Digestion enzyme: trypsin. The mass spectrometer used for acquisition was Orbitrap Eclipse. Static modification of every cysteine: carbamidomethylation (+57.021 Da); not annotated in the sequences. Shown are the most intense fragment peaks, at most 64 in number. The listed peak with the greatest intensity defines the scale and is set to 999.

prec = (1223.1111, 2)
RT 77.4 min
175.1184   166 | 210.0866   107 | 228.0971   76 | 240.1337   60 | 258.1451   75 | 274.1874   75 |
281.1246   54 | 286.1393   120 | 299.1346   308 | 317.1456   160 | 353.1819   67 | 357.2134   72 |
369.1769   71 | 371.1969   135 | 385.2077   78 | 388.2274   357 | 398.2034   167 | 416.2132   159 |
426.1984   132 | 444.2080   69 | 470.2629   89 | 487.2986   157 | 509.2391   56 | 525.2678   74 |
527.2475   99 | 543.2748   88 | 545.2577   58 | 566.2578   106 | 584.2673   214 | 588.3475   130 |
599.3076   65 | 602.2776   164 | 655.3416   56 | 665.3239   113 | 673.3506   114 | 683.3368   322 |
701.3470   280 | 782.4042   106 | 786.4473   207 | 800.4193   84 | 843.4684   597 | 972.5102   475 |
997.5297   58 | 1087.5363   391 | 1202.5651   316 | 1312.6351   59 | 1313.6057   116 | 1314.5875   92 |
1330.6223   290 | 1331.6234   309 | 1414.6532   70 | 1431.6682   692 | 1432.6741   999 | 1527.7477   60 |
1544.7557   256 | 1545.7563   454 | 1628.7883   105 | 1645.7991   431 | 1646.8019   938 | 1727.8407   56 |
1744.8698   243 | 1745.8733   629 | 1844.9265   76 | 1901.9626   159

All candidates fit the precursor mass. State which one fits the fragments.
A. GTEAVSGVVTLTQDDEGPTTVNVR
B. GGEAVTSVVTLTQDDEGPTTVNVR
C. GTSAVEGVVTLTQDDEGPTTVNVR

Result: C, GTSAVEGVVTLTQDDEGPTTVNVR.

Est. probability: 99%
Peaks accounted for: 175.1184 (y1 +R), 274.1874 (y2 +V), 388.2274 (y3 +N), 487.2986 (y4 +V), 588.3475 (y5 +T), 786.4473 (y7 +PT), 843.4684 (y8 +G), 972.5102 (y9 +E), 1087.5363 (y10 +D), 1202.5651 (y11 +D), 1330.6223 (y12 +Q), 1431.6682 (y13 +T), 1544.7557 (y14 +L), 1645.7991 (y15 +T), 1744.8698 (y16 +V), 317.1456 (b4), 416.2132 (b5 +V), 545.2577 (b6 +E), 602.2776 (b7 +G), 701.3470 (b8 +V), 800.4193 (b9 +V), 1313.6057 (y12-NH3), 1414.6532 (y13-NH3), 1628.7883 (y15-NH3), 1727.8407 (y16-NH3), 228.0971 (b3-H2O), 299.1346 (b4-H2O), 398.2034 (b5-H2O), 527.2475 (b6-H2O), 584.2673 (b7-H2O), 683.3368 (b8-H2O), 782.4042 (b9-H2O), 673.3506 (a8), 240.1337 (internal-SAV-H2O), 258.1451 (internal-SAV), 286.1393 (internal-VEG), 357.2134 (internal-GVVT), 385.2077 (internal-VEGV), 1331.6234 (y12 M+1), 1432.6741 (y13 M+1), 1545.7563 (y14 M+1)